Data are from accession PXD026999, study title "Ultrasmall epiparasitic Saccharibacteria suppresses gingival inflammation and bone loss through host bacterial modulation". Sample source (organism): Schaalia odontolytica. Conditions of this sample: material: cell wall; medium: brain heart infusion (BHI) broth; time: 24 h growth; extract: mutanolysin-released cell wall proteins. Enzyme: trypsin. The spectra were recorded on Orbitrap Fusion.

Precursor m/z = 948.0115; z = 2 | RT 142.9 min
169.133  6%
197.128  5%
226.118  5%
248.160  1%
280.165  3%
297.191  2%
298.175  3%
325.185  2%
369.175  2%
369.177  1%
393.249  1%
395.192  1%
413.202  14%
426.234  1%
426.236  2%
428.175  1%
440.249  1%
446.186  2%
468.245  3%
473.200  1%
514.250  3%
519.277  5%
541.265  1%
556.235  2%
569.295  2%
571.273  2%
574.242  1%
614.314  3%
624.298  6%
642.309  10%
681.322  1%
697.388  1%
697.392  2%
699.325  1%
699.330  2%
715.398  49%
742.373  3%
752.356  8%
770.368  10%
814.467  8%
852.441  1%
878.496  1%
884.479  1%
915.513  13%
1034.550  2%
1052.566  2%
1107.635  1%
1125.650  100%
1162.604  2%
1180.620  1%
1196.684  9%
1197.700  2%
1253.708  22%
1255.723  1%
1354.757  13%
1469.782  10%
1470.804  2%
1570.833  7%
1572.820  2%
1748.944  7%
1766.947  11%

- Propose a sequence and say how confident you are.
  GAPVTDTGAPITVPVGDVTK (99%)

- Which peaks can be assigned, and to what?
  169.13  int(PV-CO)
197.13  int(PV)
226.12  b3
248.16  y2
280.17  int(PVT-H2O)
297.19  a4
298.18  int(PVT)
325.19  b4
369.18  int(PVGD)
413.20  int(PVTD)
426.23  b5
468.25  int(PVGDV)
514.25  int(PVTDT)
519.28  y5
541.27  b6
569.30  int(PVGDVT)
571.27  int(PVTDTG)
614.31  a7
624.30  b7-H2O
642.31  b7
681.32  b8-H2O
697.39  y7-H2O
699.33  b8
715.40  y7
742.37  a9
752.36  b9-H2O
770.37  b9
814.47  y8
915.51  y9
1107.64  y11-H2O
1125.65  y11
1162.60  b13-H2O
1180.62  b13
1196.68  y12
1253.71  y13
1354.76  y14
1469.78  y15
1570.83  y16
1748.94  y18-H2O
1766.95  y18

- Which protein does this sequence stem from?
  ATP synthase subunit beta (atpD, A0A0V8RSR2), residues 81 to 100.

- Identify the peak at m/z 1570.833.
  m/z 1570.833 is labelled y16, which refers to the last 16 residues (TDTGAPITVPVGDVTK), charge 1+.